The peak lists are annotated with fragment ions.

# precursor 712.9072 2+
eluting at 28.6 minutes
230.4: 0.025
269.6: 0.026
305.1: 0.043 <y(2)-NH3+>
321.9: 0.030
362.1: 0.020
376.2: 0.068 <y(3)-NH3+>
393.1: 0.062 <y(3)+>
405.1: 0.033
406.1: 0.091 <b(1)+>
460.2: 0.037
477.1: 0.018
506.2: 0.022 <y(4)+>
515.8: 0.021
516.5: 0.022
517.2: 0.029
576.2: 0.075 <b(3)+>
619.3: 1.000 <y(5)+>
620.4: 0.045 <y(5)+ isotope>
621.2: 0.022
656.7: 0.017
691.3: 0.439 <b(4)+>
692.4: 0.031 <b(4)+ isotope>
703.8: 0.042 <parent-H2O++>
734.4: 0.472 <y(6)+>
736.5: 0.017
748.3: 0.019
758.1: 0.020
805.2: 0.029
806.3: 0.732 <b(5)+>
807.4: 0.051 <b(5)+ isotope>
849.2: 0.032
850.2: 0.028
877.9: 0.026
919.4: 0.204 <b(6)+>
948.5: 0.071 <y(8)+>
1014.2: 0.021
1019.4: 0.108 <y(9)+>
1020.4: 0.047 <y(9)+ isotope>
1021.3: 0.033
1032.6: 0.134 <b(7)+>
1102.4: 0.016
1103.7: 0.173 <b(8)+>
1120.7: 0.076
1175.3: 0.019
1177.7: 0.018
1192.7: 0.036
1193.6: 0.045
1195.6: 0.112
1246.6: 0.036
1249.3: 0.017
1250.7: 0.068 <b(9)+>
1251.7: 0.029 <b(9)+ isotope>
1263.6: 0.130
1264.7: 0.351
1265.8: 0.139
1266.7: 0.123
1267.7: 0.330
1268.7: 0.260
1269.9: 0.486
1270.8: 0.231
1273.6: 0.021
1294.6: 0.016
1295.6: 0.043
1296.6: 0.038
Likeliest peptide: (+304.21)-TAVDDIIAFR, probability 99%
Precursor mass error: +1.4 ppm | Explained intensity: 57% | Bond coverage: 9 of 9 | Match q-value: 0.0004 | Organism: Saccharomyces cerevisiae | Precursor neutral mass: 1423.800 Da | Order not shown by the fragments: none

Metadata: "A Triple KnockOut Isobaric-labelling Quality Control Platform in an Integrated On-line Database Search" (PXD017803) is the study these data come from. Organism: Saccharomyces cerevisiae. The proteins had been digested by trypsin. MS/MS fragmentation: CID. Expect fragment mass errors of up to 0.5 m/z.